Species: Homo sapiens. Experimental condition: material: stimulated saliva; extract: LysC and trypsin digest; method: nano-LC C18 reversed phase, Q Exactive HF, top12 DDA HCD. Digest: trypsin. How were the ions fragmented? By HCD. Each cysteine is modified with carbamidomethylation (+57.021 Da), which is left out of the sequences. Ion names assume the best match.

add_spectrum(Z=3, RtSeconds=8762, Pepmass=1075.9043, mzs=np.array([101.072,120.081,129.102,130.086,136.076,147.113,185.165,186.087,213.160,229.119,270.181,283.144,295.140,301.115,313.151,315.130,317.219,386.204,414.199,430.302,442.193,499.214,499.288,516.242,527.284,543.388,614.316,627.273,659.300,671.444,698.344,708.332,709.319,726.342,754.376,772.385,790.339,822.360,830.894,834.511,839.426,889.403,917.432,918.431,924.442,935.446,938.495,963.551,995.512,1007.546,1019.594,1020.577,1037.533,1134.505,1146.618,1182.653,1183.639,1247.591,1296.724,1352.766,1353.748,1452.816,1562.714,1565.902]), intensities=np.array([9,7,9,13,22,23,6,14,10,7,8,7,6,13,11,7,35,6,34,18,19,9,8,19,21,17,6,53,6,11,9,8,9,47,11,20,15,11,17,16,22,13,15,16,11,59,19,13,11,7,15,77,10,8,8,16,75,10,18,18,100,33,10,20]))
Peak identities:
- y12, 1353.75
- y9, 1020.58
- y10, 1183.64
- b9, 935.45
- internal-PSQEGQ, 627.27
- y3, 317.22
- b4, 414.20
- y13, 1452.82
- y1, 147.11
- imm Y, 136.08
- b5, 527.28
- y14, 1565.90
- b8, 772.39
- internal-PSQE, 442.19
- y11, 1296.72
- y4, 430.30
- y5, 543.39
- b9-NH3, 918.43
- y7, 834.51
- b9-H2O, 917.43
- internal-GQ, 186.09
- internal-DGQ, 301.12
- y8, 963.55
- y1-NH3, 130.09
- internal-PSQ, 313.15
- b8-H2O, 754.38
- y6, 671.44
- b12, 1247.59
- internal-VL, 213.16
- internal-PSQEG, 499.21
- y1-H2O, 129.10
- imm Q, 101.07
- a5, 499.29
- internal-LVG, 270.18
- internal-QEG, 315.13
- b2, 229.12
- internal-VL-CO, 185.17
- a4, 386.20
- internal-PSQ-H2O, 295.14
- b6, 614.32
Assignment: LDGQISSAYPSQEGQVLVGIYGQ(deam)YQLLGIK
Confidence: fairly high
Molecular formula: C146H229N35O47; Monoisotopic mass: 3224.6605 Da; Cleavages seen: 20 of 29; From protein: Pancreatic adenocarcinoma up-regulated factor (ZG16B, Q96DA0); Residues: 112-141; Observed mass: 3224.691 Da; Residues the ladder does not order: L1-D2, G3-Q4, S7-A8, P10-Q12, E13-V16, G28-I29